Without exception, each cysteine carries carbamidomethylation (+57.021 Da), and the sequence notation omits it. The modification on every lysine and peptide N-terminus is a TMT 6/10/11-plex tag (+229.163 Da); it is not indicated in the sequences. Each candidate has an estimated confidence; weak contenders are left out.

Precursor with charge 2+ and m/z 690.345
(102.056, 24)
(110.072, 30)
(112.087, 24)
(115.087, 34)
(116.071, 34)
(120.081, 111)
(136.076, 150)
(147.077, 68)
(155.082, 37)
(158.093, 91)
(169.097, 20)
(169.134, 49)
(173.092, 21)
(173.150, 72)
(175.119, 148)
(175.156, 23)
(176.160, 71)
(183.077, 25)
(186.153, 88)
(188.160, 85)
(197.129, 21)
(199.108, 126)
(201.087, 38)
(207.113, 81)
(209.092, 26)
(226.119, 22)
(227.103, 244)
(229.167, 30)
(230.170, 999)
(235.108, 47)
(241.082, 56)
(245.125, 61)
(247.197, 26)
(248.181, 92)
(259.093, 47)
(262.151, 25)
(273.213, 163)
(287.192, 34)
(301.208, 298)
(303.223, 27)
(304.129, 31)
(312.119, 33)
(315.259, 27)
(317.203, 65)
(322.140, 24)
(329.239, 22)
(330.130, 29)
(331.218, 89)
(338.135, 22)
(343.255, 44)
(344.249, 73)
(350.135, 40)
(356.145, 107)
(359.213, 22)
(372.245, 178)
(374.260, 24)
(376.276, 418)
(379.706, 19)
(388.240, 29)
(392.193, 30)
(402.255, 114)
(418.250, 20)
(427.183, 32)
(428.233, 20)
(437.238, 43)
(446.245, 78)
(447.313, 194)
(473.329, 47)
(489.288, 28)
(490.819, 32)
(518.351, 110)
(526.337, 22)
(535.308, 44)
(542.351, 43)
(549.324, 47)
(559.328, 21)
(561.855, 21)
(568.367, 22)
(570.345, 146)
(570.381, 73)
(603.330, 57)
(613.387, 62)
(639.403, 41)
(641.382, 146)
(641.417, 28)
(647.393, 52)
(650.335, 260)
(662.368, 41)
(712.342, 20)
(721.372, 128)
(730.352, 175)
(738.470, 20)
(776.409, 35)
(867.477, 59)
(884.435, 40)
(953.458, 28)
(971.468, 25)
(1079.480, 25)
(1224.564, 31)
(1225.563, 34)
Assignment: AAYDAYSFSR (99%)
Modifications: only the fixed ones | Monoisotopic mass: 1378.6720 Da | Intensity explained: 43% | Bond coverage: 9 of 9 | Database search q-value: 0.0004 | Precursor neutral mass: 1378.675 Da
Assignments: 112.087 = imm R-NH3, 120.081 = imm F, 136.076 = imm Y, 158.093 = y1-NH3, 175.119 = y1, 230.170 = intact tag, 245.125 = y2-NH3, 262.151 = y2, 273.213 = a1, 301.208 = b1, 304.129 = internal AYS-H2O, 322.140 = internal AYS, 344.249 = a2, 350.135 = internal AYD, 372.245 = b2, 392.193 = y3-NH3, 535.308 = b3, 650.335 = b4, 712.342 = y6-H2O, 721.372 = b5, 730.352 = y6, 884.435 = b6, 953.458 = b7-H2O, 971.468 = b7, 1079.480 = y9

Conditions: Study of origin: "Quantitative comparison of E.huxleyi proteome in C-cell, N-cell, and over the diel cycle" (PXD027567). The sample comes from Emiliania huxleyi. Enzymatic digestion was performed using trypsin. Acquired on Q Exactive HF with HCD.